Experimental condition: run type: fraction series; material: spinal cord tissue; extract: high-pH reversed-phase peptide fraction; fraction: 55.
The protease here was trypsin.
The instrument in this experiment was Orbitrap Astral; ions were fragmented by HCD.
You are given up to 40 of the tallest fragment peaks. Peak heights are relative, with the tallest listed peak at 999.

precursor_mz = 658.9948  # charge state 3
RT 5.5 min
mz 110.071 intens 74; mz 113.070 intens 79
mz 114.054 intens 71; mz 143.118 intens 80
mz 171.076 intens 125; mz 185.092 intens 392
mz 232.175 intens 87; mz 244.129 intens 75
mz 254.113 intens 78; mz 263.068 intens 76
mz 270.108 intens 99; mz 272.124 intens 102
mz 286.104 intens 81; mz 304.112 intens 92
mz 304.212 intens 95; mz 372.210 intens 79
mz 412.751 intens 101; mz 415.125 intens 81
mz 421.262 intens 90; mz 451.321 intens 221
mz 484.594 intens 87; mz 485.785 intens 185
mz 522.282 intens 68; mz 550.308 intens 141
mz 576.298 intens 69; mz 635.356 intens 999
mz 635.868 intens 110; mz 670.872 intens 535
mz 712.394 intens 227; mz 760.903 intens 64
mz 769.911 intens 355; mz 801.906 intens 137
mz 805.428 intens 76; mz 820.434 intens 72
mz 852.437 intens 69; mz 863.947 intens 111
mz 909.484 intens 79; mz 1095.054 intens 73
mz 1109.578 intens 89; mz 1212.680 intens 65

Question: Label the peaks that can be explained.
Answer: 451.321 (y1 +K(tmtpro)), 304.212 (y2(2+) +R), 421.262 (y4(2+) +SF), 485.785 (y5(2+) +E), 550.308 (y6(2+) +E), 1212.680 (y7 +L), 635.356 (y8(2+) +G), 670.872 (y9(2+) +A), 801.906 (y11(2+) +DM(ox)), 852.437 (y12(2+) +T), 114.054 (b1 +(ac)-A), 185.092 (b2 +A), 272.124 (b3 +S), 412.751 (y4-NH3(2+)), 769.911 (y11-CH4SO(2+)), 820.434 (y12-CH4SO(2+)), 254.113 (b3-H2O), 244.129 (a3), 263.068 (int. DM(ox)), 286.104 (int. STD-H2O), 304.112 (int. STD)

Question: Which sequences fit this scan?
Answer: (ac)-AASTDM(ox)AGLEESFRK(tmtpro) - confident, 99%

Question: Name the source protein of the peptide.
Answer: Tubulin polymerization-promoting protein family member 3 (TPPP3, Q9BW30), residues 2 to 16.

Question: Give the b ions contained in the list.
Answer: b1, b2 and b3.

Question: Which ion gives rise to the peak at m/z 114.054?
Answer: For m/z 114.054, the assignment is b1: the first residue (A), charge 1+.